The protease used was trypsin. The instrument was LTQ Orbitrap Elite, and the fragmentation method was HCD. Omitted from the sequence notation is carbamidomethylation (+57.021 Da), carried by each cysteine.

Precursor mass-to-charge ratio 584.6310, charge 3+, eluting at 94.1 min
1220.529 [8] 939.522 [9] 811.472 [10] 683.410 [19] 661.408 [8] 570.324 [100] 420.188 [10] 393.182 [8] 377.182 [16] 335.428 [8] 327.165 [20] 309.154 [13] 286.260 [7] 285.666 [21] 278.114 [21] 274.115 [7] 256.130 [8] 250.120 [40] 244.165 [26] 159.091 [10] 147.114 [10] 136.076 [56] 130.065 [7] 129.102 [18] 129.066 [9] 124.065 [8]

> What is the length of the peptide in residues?
15 residues.

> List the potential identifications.
NYVSWYQQLPGTAPK, 0.99

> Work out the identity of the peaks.
y1-H2O (129.102), immonium Y (136.076), y1 (147.114), immonium W (159.091), y2 (244.165), a2 (250.120), PGT internal (256.130), b2 (278.114), y6++ (285.666), PGTA internal (327.165), b3 (377.182), YQQ internal (420.188), y6 (570.324), y7 (683.410), y8 (811.472), y9 (939.522)

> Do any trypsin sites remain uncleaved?
Missed sites: 0.

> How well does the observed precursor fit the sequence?
A theoretical m/z of 584.6299 puts the error at +1.9 ppm.